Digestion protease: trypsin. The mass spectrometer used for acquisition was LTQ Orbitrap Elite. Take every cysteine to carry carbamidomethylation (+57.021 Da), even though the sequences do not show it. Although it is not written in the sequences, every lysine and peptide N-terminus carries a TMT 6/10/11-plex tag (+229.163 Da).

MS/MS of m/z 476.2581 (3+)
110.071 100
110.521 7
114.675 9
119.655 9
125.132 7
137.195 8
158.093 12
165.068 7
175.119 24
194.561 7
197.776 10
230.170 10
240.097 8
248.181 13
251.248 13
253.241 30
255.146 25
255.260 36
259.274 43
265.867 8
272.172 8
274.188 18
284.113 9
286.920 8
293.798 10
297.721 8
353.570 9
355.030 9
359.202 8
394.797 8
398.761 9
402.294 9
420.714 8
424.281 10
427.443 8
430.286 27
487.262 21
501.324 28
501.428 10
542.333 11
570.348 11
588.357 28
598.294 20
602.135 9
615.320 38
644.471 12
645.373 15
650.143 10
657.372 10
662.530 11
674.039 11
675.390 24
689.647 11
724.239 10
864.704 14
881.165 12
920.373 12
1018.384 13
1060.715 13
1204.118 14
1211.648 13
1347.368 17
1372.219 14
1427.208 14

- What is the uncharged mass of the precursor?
  Computed: 1425.752 Da. Method: (m/z − 1.00728) × 3.

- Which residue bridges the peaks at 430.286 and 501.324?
  A difference of 71.038 is observed; it matches alanine (A), residue mass 71.037.

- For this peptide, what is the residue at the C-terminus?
  It is arginine (R).

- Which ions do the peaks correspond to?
  - imm. H, 110.07
- y1-NH3, 158.09
- y1, 175.12
- whole tag, 230.17
- y2-NH3, 255.15
- y2, 272.17
- y3, 359.20
- a2, 402.29
- b2, 430.29
- y4, 487.26
- b3, 501.32
- b4-H2O, 570.35
- b4, 588.36
- y5-NH3, 598.29
- y5, 615.32
- b5-H2O, 657.37
- b5, 675.39

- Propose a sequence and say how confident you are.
  1. SLASSHQQSPR (prob. 99%)

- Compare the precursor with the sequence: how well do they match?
  The calculated m/z equals 476.2582; accordingly, the error equals -0.2 ppm.